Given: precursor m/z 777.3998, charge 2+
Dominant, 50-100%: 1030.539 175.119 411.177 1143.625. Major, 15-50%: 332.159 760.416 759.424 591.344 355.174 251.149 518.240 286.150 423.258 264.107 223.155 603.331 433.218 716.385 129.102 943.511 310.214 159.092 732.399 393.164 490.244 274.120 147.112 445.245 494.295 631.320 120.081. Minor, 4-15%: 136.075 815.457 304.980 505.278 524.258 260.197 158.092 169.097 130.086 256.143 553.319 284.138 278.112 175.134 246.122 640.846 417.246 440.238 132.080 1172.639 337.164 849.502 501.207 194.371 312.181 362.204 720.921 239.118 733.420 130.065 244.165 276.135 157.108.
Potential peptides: {"SWHLSQVYLQHR": "very strong"}
Elemental formula: C71H104N22O18 | Monoisotopic mass: 1552.7899 Da | Precursor error: -3.1 ppm | Intensity explained: 46% | Bond coverage: 10 of 11 | Taxon: Mus musculus | Neutral mass: 1552.785 Da | Stretches of unproven order: S1-W2
What each peak is: y8 at 1030.539; y1 at 175.119; b3 at 411.177; y9 at 1143.625; int HL at 251.149; int HL-CO at 223.155; y5 at 716.385; y7 at 943.511; imm. W at 159.092; b3-H2O at 393.164; b2 at 274.120; imm. Y at 136.075; y6 at 815.457; b4 at 524.258; y1-NH3 at 158.092; y4 at 553.319; a2 at 246.122; y10++ at 640.846; y3 at 440.238; y2 at 312.181; y1-H2O at 157.108

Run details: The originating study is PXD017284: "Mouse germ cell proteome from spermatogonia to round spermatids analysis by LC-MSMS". Sampled organism(s): Mus musculus. Recorded for this sample: material: male germ cells; fraction: fraction 5. Enzyme used for proteolysis: trypsin. Mass spectrometer Q Exactive HF, fragmentation HCD.